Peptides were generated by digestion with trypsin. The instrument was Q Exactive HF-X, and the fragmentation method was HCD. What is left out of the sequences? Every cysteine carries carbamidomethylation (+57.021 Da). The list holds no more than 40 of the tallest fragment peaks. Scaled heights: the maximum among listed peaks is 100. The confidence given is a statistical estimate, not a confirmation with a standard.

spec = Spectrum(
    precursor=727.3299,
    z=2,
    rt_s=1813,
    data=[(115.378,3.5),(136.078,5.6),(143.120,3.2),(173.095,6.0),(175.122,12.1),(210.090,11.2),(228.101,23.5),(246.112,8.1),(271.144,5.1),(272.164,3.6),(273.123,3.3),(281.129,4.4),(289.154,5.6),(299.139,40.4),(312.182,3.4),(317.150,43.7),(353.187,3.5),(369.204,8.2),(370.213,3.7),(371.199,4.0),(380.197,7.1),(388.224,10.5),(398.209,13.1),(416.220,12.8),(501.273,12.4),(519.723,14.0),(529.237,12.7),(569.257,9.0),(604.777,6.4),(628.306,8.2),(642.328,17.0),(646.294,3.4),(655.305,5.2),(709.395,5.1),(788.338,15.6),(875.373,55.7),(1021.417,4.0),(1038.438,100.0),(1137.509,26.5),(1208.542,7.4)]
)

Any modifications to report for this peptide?
Negative.

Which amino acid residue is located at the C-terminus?
Residue: arginine (R).

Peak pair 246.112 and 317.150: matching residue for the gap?
It works out to 71.038, which fits alanine (A) (residue mass 71.037).

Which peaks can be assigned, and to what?
175.122 → y1 +R
312.182 → y2 +H
369.204 → y3 +G
529.237 → y4 +C
628.306 → y5 +V
788.338 → y6 +C
875.373 → y7 +S
1038.438 → y8 +Y
519.723 → y8^2
1137.509 → y9 +V
569.257 → y9^2
1208.542 → y10 +A
604.777 → y10^2
655.305 → y11^2 +T
246.112 → b3 +GST
317.150 → b4 +A
416.220 → b5 +V
1021.417 → y8-NH3
646.294 → y11-H2O^2
228.101 → b3-H2O
299.139 → b4-H2O
398.209 → b5-H2O
289.154 → a4
388.224 → a5
173.095 → int TA
272.164 → int TAV
136.078 → immonium Y

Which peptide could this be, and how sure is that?
GSTAVYSCVCGHR [secure, 99%]

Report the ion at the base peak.
m/z 1038.438 corresponds to y8, i.e. the last 8 residues (YSCVCGHR), charge 1+.

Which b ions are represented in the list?
b3, b4 and b5.